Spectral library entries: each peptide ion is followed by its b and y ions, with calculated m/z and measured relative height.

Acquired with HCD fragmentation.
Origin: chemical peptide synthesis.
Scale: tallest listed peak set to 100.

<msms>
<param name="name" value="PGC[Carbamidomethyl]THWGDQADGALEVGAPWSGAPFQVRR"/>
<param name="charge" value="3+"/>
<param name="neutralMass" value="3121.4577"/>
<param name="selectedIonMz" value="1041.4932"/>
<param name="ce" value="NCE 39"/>
<mass_to_charge>155.0815 175.1190 315.1122 401.7378 416.1598 553.2188 650.8491 677.2675 714.8784 739.2980 764.4126 949.5052 1042.5372 1106.5665 1192.5907 1285.6304</mass_to_charge>
<h>39.92 100.00 25.71 14.50 19.35 45.83 34.69 15.01 15.65 17.30 20.56 85.25 51.46 17.79 23.07 18.30</h>
<label>"b2" "y1" "b3" "y6^2" "b4" "b5" "y11^2" "b13^2" "y13^2" "b6" "y14^2" "y18^2" "y20^2" "y21^2" "y23^2" "y24^2"</label>
</msms>

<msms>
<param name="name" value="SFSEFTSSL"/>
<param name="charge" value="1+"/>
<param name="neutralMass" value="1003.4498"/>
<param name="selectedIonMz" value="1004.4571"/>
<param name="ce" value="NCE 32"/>
<mass_to_charge>132.1019 219.1339 235.1077 306.1660 322.1397 407.2137 451.1823 554.2820 598.2507 699.2985 786.3304 873.3625</mass_to_charge>
<h>4.00 34.38 100.00 23.78 60.84 14.54 66.41 15.39 24.27 20.35 6.29 2.17</h>
<label>"y1" "y2" "b2" "y3" "b3" "y4" "b4" "y5" "b5" "b6" "b7" "b8"</label>
</msms>

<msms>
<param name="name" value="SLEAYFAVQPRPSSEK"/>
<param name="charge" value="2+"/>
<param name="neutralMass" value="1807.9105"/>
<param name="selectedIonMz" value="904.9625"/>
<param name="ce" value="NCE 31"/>
<mass_to_charge>147.1128 201.1234 276.1554 330.1660 363.1874 401.2031 464.7460 514.2802 547.2722 549.7988 564.2664 623.3329 703.3734 704.8646 711.3348 740.3832 782.3719 800.4261 804.9045 861.4465 881.4404 928.4847 1027.5531 1098.5902 1245.6586 1262.6528 1408.7219 1446.7375 1479.7590 1533.7697 1608.8016 1662.8123</mass_to_charge>
<h>6.57 65.82 1.62 58.89 3.07 52.44 0.98 2.70 19.02 4.45 17.72 10.22 5.27 12.13 6.63 12.84 13.65 100.00 10.22 1.54 4.62 62.60 57.37 82.08 89.45 4.76 40.50 0.78 20.68 0.88 10.10 1.76</h>
<label>"y1" "b2" "y2" "b3" "y3" "b4" "y8^2" "y9^2" "y5" "y10^2" "b5" "y11^2" "y6" "y12^2" "b6" "y13^2" "b7" "y7" "y14^2" "y15^2" "b8" "y8" "y9" "y10" "y11" "b11" "y12" "b13" "y13" "b14" "y14" "b15"</label>
</msms>

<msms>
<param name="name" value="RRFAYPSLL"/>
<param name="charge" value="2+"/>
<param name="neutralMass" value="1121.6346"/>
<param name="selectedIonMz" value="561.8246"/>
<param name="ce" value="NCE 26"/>
<mass_to_charge>132.1019 245.1860 313.2095 347.6928 396.2192 429.2708 439.7352 496.2773 531.3150 592.3341 694.3784 878.4631</mass_to_charge>
<h>10.50 25.20 8.15 19.01 16.16 54.54 43.99 100.00 9.51 15.05 20.07 5.08</h>
<label>"y1" "y2" "b2" "b5^2" "b6^2" "y4" "b7^2" "b8^2" "b4" "y5" "b5" "b7"</label>
</msms>

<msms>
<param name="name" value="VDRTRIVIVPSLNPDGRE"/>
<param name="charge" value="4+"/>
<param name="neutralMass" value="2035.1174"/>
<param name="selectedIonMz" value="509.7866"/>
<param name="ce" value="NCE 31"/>
<mass_to_charge>148.0604 287.1350 314.6799 344.1565 361.1830 371.2037 383.9083 412.9189 420.7561 444.2145 476.2100 477.2982 488.6279 526.8324 573.2627 575.3588 618.8748 630.3621 675.4168 687.3057 732.4383 800.3897 887.4218 953.5891 1052.6575</mass_to_charge>
<h>0.61 39.72 0.15 4.09 22.00 0.23 0.28 0.86 1.63 1.97 14.79 8.61 0.39 39.04 65.14 2.66 100.00 0.23 44.17 10.10 20.57 0.41 0.23 0.29 0.60</h>
<label>"y1" "y5^2" "b5^2" "y6^2" "y3" "b3" "b10^3" "b11^3" "b7^2" "y8^2" "y4" "b8^2" "b13^3" "b9^2" "y5" "b10^2" "b11^2" "b17^3" "b12^2" "y6" "b13^2" "y7" "y8" "b8" "b9"</label>
</msms>

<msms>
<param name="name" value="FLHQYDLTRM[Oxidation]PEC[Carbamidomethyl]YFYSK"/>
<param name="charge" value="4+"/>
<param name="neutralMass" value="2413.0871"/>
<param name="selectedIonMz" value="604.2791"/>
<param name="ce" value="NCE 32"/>
<mass_to_charge>147.1128 199.1077 234.1448 261.1598 272.6419 392.2050 397.2082 398.2187 402.6874 434.1889 441.2168 459.2294 509.7533 526.2772 544.2766 587.8038 661.3215 689.3406 698.8049 707.3399 718.6522 774.3692 804.3675 805.8707 854.3845 863.3842 867.3705 917.4516 1008.9451 1093.4659</mass_to_charge>
<h>66.11 29.96 97.07 15.14 5.44 4.13 100.00 68.60 46.61 6.43 33.67 4.69 5.43 47.29 91.11 29.76 80.27 20.74 15.16 71.97 5.59 62.74 69.04 25.46 16.02 17.29 64.55 12.94 8.27 6.85</h>
<label>"y1" "y3^2" "y2" "b2" "y4^2" "b9^3" "y3" "b3" "b6^2" "y6^2" "b10^3" "b7^2" "b8^2" "b4" "y4" "b9^2" "b10^2" "b5" "y10^2" "y5" "y16^3" "b12^2" "b6" "y12^2" "b13^2" "y13^2" "y6" "b7" "y15^2" "y8"</label>
</msms>

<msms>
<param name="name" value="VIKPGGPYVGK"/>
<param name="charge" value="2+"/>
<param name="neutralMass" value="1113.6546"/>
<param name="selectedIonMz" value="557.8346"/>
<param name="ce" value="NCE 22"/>
<mass_to_charge>147.1128 204.1343 213.1598 303.2027 341.2547 387.7109 438.3075 451.7584 508.3004 563.3188 620.3402 677.3617 774.4145 812.4665 902.5094 911.5349 968.5564</mass_to_charge>
<h>1.36 4.54 11.99 0.89 8.97 1.39 0.84 72.12 5.03 0.74 0.93 2.08 100.00 1.21 14.59 3.06 0.68</h>
<label>"y1" "y2" "b2" "y3" "b3" "y8^2" "b4" "y9^2" "y10^2" "y5" "y6" "y7" "y8" "b8" "y9" "b9" "b10"</label>
</msms>

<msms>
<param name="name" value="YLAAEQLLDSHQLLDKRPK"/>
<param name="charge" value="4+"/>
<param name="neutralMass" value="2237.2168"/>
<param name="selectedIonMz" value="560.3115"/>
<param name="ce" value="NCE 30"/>
<mass_to_charge>147.1128 215.1344 244.1656 264.6844 277.1547 528.3616 611.3568 631.0181 654.6971 668.8702 725.4122 781.9543 845.9836 910.5049 946.0234</mass_to_charge>
<h>33.69 7.87 20.34 10.19 44.38 15.36 31.03 15.61 35.08 84.13 100.00 63.87 27.83 20.39 12.26</h>
<label>"y1" "y5^3" "y2" "y4^2" "b2" "y4" "y10^2" "y16^3" "y17^3" "y11^2" "y12^2" "y13^2" "y14^2" "y15^2" "y16^2"</label>
</msms>